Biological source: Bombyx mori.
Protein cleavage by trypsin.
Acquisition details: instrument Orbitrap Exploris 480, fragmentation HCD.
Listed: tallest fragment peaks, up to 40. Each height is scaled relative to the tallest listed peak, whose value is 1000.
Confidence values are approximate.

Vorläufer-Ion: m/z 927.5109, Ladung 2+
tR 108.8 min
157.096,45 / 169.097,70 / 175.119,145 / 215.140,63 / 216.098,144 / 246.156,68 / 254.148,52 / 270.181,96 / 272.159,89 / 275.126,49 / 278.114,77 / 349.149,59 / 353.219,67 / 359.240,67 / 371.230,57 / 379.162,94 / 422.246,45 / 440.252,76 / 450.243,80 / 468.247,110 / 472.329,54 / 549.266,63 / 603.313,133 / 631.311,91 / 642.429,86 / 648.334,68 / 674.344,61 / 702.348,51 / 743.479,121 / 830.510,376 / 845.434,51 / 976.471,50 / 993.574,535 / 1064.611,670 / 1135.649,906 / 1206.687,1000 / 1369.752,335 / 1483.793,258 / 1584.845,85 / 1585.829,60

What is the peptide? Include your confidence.
  VGLTNYAAAYSTGLLLAR: 99%

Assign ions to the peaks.
157.10 = b2 | 175.12 = y1 | 215.14 = LT internal | 216.10 = TN internal | 246.16 = y2 | 254.15 = GLT-H2O internal | 270.18 = b3 | 272.16 = GLT internal | 278.11 = NY internal | 349.15 = NYA internal | 353.22 = b4-H2O | 359.24 = y3 | 371.23 = b4 | 379.16 = TNY internal | 468.25 = b5-NH3 | 472.33 = y4 | 631.31 = b6-NH3 | 642.43 = y6 | 648.33 = b6 | 702.35 = b7-NH3 | 743.48 = y7 | 830.51 = y8 | 993.57 = y9 | 1064.61 = y10 | 1135.65 = y11 | 1206.69 = y12 | 1369.75 = y13 | 1483.79 = y14 | 1584.85 = y15

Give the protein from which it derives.
Large ribosomal subunit protein uL18 (RpL5, O76190), residues 90 to 107.

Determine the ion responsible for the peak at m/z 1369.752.
For m/z 1369.752, the assignment is y13: the last 13 residues (YAAAYSTGLLLAR), charge 1+.